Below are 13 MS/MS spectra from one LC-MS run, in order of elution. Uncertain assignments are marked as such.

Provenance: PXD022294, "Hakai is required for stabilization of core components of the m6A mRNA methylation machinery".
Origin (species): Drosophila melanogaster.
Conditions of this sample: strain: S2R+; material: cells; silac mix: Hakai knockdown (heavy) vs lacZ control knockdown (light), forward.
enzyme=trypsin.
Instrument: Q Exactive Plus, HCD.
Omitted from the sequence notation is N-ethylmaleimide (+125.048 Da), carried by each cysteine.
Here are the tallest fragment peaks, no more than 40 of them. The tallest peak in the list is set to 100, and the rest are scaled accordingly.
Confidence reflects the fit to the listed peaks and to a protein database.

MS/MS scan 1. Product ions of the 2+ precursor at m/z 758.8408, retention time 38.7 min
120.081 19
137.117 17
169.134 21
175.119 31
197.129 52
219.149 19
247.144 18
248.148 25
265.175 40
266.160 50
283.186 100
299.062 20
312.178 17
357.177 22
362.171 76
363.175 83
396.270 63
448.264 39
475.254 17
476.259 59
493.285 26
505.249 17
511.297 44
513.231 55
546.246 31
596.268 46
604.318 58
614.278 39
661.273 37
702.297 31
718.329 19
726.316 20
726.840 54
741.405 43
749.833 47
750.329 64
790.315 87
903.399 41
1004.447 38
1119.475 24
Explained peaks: 790.315: y6 | 750.329: p-NH3^2 | 513.231: b5 | 726.840: p-CH4SO^2 | 197.129: b2 | 749.833: p-H2O^2 | 596.268: b6-H2O | 903.399: y7 | 614.278: b6 | 1004.447: y8 | 661.273: y5 | 175.119: y1 | 546.246: y4 | 1119.475: y9 | 169.134: a2 | 726.316: y6-CH4SO | 312.178: y2
Call: [Delta:H(2)C(2)]-IGSNDTIEDSM[Oxidation]HR - moderate

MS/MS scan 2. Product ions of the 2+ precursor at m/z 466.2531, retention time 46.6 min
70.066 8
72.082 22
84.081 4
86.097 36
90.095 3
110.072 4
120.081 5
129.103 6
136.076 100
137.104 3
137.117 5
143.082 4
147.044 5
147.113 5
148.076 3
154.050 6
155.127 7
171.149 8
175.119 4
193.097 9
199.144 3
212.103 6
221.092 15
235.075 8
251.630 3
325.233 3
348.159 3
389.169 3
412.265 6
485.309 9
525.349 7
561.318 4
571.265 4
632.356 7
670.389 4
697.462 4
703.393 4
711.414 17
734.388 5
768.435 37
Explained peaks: 136.076: immonium Y | 768.435: y8 | 86.097: immonium L/I | 711.414: y7 | 221.092: b2 | 193.097: a2 | 155.127: y1 | 525.349: y5 | 412.265: y4 | 137.117: y1-H2O | 325.233: y3
Call: YGGELSGIK[Label:13C(6)15N(2)] - very strong

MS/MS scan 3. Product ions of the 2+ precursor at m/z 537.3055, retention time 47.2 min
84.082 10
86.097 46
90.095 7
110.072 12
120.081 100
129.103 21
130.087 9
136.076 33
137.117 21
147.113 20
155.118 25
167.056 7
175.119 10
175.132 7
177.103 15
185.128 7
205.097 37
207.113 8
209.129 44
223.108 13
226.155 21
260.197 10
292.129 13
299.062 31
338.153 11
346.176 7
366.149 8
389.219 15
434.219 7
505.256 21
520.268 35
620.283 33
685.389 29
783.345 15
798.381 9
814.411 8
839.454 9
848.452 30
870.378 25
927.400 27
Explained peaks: 86.097: immonium L/I | 209.129: b2-NH3 | 136.076: immonium Y | 848.452: y7 | 685.389: y6 | 129.103: y1-H2O | 226.155: b2 | 147.113: y1 | 389.219: b3 | 260.197: y2 | 84.082: immonium K-NH3 | 130.087: y1-NH3 | 814.411: b7
Call: [Delta:H(2)C(2)]-AKYPDNVLK - moderate

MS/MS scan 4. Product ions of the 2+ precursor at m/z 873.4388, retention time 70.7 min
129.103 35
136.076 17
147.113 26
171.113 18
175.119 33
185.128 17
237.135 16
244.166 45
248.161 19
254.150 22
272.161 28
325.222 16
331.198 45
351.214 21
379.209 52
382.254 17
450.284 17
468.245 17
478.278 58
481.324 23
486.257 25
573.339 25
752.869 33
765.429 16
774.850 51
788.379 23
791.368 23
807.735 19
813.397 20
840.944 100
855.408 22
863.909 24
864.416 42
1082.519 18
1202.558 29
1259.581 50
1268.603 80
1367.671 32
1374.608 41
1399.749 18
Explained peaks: 1268.603: y11 | 478.278: b5 | 379.209: b4 | 752.869: y13^2 | 1367.671: y12 | 481.324: y5 | 788.379: y14^2 | 351.214: a4 | 171.113: b2 | 1082.519: y10 | 450.284: a5 | 382.254: y4
Call: AVAHVWDNEQDVGGLK[Label:13C(6)15N(2)] - strong

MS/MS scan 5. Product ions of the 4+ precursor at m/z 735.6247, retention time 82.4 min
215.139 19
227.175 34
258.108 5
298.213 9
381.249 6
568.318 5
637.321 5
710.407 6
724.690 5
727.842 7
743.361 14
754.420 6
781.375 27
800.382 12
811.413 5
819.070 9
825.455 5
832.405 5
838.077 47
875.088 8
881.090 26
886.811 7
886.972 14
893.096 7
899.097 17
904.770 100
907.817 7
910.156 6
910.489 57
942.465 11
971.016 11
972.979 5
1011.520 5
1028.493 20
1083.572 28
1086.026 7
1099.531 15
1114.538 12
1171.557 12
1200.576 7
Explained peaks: 904.770: y25^3 | 838.077: y23^3 | 227.175: b2 | 781.375: y21^3 | 881.090: y24^3 | 1028.493: y18-H2O^2 | 743.361: y20^3 | 1171.557: y21^2 | 1114.538: y20^2 | 942.465: y26^3 | 298.213: b3 | 819.070: y22^3 | 1086.026: y19^2 | 258.108: internal-AEG | 972.979: y17^2 | 811.413: y7
Call: LLAEGINGPEGHELSRPEEVEAEAVHR at M+1 - strong

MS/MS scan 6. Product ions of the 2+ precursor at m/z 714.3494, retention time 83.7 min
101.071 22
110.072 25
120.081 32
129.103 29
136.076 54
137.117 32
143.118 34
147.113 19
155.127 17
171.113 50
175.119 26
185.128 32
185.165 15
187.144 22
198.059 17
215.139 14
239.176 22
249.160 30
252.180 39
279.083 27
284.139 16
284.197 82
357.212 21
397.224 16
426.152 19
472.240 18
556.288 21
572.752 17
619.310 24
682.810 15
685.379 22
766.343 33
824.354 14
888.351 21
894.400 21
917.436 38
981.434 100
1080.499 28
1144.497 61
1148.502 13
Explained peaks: 981.434: y8 | 284.197: b3 | 1144.497: y9 | 136.076: immonium Y | 171.113: b2 | 917.436: y8-CH4SO | 143.118: a2 | 766.343: y6 | 120.081: immonium F | 185.128: y1 | 1080.499: y9-CH4SO | 619.310: y5 | 101.071: immonium Q | 894.400: y7 | 357.212: y3 | 472.240: y4 | 572.752: y9^2
Call: GLLYSQM[Oxidation]FDTAR[Label:13C(6)15N(4)] - very strong

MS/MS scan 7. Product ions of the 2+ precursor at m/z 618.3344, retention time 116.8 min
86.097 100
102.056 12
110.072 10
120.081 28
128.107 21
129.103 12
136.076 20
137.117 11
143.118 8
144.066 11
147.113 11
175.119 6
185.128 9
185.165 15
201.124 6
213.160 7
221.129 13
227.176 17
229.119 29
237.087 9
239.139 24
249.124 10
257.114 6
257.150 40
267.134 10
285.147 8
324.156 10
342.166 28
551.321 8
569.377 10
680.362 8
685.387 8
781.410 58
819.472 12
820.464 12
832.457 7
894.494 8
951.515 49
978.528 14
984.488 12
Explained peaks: 86.097: immonium L/I | 781.410: y7 | 951.515: y9 | 257.150: a2 | 342.166: b3 | 120.081: immonium F | 102.056: immonium E | 129.103: y1-H2O | 147.113: y1 | 144.066: a1 | 267.134: b2-H2O | 324.156: b3-H2O | 551.321: y5 | 680.362: y6 | 894.494: y8 | 285.147: b2
Call: [Acetyl]-ELGITESFAVK - weak

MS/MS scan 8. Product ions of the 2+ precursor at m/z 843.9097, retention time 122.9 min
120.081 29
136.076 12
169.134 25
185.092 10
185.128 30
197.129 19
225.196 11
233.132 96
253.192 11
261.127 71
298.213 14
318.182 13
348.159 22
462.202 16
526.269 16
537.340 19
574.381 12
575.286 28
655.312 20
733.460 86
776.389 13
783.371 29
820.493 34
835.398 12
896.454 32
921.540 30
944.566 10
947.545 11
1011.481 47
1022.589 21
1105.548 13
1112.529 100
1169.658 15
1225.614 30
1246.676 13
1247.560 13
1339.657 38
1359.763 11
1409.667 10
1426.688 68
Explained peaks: 1112.529: y8 | 233.132: a2 | 261.127: b2 | 1426.688: y11 | 1011.481: y7 | 1339.657: y10 | 896.454: y6 | 1225.614: y9 | 185.128: y1 | 783.371: y5 | 575.286: b5 | 348.159: b3 | 655.312: y4 | 197.129: b2-CH4SO | 526.269: y3 | 462.202: b4 | 298.213: y2 | 835.398: p-NH3^2 | 1409.667: y11-NH3
Call: M[Oxidation]LSNLTDLQECIR[Label:13C(6)15N(4)] - very strong

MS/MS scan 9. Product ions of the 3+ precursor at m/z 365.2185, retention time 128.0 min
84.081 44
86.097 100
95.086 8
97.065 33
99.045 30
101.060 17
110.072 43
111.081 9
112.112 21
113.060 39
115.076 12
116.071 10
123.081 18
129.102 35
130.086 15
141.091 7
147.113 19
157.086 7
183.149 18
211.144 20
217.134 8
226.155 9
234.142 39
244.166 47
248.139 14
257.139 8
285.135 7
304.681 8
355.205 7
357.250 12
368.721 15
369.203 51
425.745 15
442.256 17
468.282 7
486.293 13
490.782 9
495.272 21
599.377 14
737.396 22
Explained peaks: 86.097: immonium L/I | 369.203: b6^2 | 244.166: y2 | 84.081: immonium K-NH3 | 110.072: immonium H | 129.102: y1-H2O | 737.396: b6 | 495.272: b4 | 112.112: a1 | 211.144: b2 | 147.113: y1 | 183.149: a2 | 442.256: y7^2 | 130.086: y1-NH3 | 425.745: b7^2 | 368.721: y6^2 | 599.377: y5 | 248.139: b4^2 | 486.293: y4 | 357.250: y3 | 226.155: y2-H2O | 304.681: b5^2 | 257.139: internal-FH-CO | 285.135: internal-FH | 468.282: y4-H2O
Call: [Delta:H(2)C(2)]-IAFHLELPK - moderate

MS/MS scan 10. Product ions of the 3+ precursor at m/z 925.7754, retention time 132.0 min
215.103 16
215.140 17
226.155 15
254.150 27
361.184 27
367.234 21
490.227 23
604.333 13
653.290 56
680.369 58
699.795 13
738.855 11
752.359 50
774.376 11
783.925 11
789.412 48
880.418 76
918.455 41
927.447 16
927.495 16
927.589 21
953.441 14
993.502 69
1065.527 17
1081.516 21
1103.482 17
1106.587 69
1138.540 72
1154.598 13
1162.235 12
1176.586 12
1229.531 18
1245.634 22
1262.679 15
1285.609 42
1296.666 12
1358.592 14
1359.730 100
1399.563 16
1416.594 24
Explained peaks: 1138.540: y10 | 789.412: y7 | 1285.609: y11 | 918.455: y8 | 1081.516: y9 | 1103.482: b10 | 215.103: b2 | 1358.592: b12-H2O | 604.333: y5
Call: DVLDDKSDTNWSLFGYEGQTNELK at M+1 - strong

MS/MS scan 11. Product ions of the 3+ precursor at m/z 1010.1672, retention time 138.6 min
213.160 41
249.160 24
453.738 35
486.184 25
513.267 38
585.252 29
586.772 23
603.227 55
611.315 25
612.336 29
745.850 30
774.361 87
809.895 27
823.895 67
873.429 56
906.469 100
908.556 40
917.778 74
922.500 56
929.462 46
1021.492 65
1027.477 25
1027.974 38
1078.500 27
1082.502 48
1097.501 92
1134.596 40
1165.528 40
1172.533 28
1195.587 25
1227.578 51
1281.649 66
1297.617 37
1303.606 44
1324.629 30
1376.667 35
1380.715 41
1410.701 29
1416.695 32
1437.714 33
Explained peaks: 906.469: y7 | 774.361: b14^2 | 823.895: b15^2 | 1281.649: y10 | 1021.492: y8 | 873.429: b16^2 | 1380.715: y11 | 1165.528: b10 | 453.738: y7^2 | 745.850: b13^2
Call: DFVDHVTHVDPIDGVVFIDPEYVKDR at M+2 - strong

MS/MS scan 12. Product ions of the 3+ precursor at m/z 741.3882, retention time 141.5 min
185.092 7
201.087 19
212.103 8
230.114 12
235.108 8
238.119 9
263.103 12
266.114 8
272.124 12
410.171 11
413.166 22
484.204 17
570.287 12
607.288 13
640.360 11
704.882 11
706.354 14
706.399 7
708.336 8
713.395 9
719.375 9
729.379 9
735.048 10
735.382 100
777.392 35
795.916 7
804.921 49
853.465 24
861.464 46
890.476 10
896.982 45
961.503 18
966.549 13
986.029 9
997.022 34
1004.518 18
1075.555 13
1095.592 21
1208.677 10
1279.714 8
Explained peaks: 735.382: p-H2O^3 | 804.921: y13^2 | 861.464: y14^2 | 896.982: y15^2 | 997.022: y17^2 | 853.465: y6 | 413.166: b4-NH3 | 1095.592: y8 | 201.087: internal-AE | 961.503: y16^2 | 484.204: b5-NH3 | 966.549: y7 | 570.287: y4 | 272.124: internal-AEA | 230.114: b2 | 704.882: y11^2 | 640.360: y10^2 | 1208.677: y9 | 212.103: b2-H2O | 1279.714: y10 | 795.916: y13-H2O^2 | 706.399: y5
Call: QTAEALEAEAIEIFK[Label:13C(6)15N(2)]EQQR[Label:13C(6)15N(4)] - very strong

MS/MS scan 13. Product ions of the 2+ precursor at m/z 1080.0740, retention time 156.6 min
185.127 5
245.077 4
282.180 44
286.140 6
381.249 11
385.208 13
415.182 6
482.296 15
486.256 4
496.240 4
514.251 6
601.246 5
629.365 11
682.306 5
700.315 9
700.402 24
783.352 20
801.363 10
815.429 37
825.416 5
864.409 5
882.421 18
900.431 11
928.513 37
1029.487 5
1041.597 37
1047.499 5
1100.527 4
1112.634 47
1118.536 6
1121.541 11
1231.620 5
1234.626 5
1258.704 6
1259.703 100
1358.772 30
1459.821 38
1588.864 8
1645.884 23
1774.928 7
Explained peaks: 1259.703: y11 | 1112.634: y10 | 282.180: y2 | 1459.821: y13 | 815.429: y7 | 928.513: y8 | 1041.597: y9 | 1358.772: y12 | 700.402: y6 | 1645.884: y15 | 783.352: b8-H2O | 882.421: b9-H2O | 482.296: y4 | 385.208: b4 | 629.365: y5 | 900.431: b9 | 381.249: y3 | 801.363: b8 | 700.315: b7 | 1588.864: y14 | 1774.928: y16 | 514.251: b5 | 1118.536: b11 | 415.182: internal-GLDE | 286.140: internal-GLD | 1047.499: b10 | 185.127: y1 | 1231.620: b12 | 1029.487: b10-H2O | 682.306: b7-H2O | 245.077: internal-DE | 486.256: a5 | 496.240: b5-H2O | 1100.527: b11-H2O
Call: VGLDEGETVFALIDAFTVPR[Label:13C(6)15N(4)] - very strong